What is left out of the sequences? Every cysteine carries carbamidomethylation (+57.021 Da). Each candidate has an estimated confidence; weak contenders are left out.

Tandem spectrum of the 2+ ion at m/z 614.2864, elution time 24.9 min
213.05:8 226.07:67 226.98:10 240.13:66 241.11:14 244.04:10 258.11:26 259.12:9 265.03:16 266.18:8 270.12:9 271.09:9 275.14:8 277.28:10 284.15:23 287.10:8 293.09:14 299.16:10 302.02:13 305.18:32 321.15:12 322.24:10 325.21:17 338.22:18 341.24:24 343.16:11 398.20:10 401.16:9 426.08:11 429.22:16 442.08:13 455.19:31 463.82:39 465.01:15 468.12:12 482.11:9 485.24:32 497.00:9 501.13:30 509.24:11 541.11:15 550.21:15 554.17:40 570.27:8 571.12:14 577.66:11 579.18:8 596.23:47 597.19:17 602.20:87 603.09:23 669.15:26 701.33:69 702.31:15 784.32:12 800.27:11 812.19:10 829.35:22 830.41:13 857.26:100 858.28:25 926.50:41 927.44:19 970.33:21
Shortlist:
1) EGDPQVTYYR | 0.99
Chemical formula: C54H78N14O19
Precursor mass error: +1.2 ppm
Intensity explained: 32%
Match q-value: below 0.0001
From protein: 2-dehydro-3-deoxygluconokinase (kdgK, P50845)
Location: 99-108
Organism: Bacillus subtilis
Measured neutral mass: 1226.558 Da
Ions assigned: b3-H2O 284.15, b3 302.02, y2-NH3 321.15, y2 338.22, y7²⁺ 463.82, y3 501.13, b5-H2O 509.24, y4 602.20, y4 M+1 603.09, y5 701.33, y5 M+1 702.31, y6 829.35, y6 M+1 830.41, y7 926.50, y7 M+1 927.44

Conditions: organism=Bacillus subtilis subsp. subtilis NCIB 3610 = ATCC 6051 = DSM 10. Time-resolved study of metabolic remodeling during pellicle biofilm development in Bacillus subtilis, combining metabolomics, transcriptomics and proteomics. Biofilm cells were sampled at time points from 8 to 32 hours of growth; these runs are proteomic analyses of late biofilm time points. Sample details: strain: NCIB 3610; material: pellicle biofilm cells; time: 32 h. The sample was digested using trypsin. The technique used to fragment the peptides was HCD. Fragment tolerance: 0.5 m/z.